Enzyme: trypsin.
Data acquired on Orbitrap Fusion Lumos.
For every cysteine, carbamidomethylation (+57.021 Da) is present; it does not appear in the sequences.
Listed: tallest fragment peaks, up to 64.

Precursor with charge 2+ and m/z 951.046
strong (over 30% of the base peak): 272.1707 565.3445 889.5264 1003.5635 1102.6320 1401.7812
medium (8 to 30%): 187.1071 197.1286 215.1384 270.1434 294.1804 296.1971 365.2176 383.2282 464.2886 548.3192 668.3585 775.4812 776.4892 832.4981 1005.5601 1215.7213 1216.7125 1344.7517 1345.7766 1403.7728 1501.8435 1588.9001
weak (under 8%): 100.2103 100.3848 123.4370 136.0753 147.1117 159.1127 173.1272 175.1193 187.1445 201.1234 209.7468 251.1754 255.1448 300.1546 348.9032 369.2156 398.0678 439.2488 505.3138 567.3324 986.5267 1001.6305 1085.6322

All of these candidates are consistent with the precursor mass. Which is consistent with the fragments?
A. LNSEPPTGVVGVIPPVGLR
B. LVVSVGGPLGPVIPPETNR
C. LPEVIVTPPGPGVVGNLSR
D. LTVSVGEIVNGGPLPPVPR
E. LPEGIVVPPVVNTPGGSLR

LTVSVGEIVNGGPLPPVPR (D).

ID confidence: very strong, 99%
Ions assigned: y1 = 175.1193, y2 = 272.1707, y5 = 565.3445, y7 = 775.4812, y8 = 832.4981, y9 = 889.5264, y10 = 1003.5635, y11 = 1102.6320, y12 = 1215.7213, y13 = 1344.7517, y14 = 1401.7812, b2 = 215.1384, y2-NH3 = 255.1448, y5-NH3 = 548.3192, b2-H2O = 197.1286, b3-H2O = 296.1971, b4-H2O = 383.2282, b7-H2O = 668.3585, a2 = 187.1445, int. VS-CO = 159.1127, int. TV-CO = 173.1272, int. VS = 187.1071, int. TV = 201.1234, int. PPV = 294.1804, int. GEI = 300.1546, int. GPLP = 365.2176